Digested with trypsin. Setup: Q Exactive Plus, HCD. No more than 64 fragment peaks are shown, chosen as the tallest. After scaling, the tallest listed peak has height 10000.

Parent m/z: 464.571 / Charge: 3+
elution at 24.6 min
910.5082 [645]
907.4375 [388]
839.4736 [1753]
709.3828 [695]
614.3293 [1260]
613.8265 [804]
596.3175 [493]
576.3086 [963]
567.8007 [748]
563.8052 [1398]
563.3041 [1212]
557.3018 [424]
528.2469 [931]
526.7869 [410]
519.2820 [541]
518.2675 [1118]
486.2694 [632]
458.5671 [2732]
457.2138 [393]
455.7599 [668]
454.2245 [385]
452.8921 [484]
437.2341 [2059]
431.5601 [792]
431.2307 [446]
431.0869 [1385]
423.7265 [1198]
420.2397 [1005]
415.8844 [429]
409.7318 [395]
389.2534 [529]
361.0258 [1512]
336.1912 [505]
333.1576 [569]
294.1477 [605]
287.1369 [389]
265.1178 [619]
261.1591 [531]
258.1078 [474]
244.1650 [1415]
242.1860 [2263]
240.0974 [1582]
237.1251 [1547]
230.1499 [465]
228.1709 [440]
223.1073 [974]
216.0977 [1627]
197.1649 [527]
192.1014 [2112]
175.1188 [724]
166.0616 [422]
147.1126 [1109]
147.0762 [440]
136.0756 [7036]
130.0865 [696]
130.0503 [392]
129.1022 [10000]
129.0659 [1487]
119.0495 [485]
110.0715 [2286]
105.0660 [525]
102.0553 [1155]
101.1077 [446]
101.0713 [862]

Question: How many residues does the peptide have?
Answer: Residues: 11.

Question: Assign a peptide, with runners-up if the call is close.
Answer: EQVKLEHAYM[Oxidation]K
Posterior probability: 0.99
Next best: none

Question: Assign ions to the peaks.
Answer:
147.1126 → y1+
294.1477 → y2+
457.2138 → y3+
528.2469 → y4+
333.1576 → y5++
907.4375 → y7+
454.2245 → y7++
518.2675 → y8++
567.8007 → y9++
258.1078 → b2+
129.1022 → y1-H2O+
130.0865 → y1-NH3+
230.1499 → y2-CH4SO+
486.2694 → y8-CH4SO++
240.0974 → b2-H2O+
709.3828 → b6-H2O+
423.7265 → b7-H2O++
102.0553 → a1+
458.5671 → p-H2O+++
101.0713 → immonium Q
101.1077 → immonium K
110.0715 → immonium H
136.0756 → immonium Y

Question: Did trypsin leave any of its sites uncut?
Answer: 1 in total, after K4.

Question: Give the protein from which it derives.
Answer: FAD-binding FR-type domain-containing protein (Mp_1g22640, A0AAF6AT68), residues 127 to 137 (shared; other genes: 1).

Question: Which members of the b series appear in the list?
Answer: b2.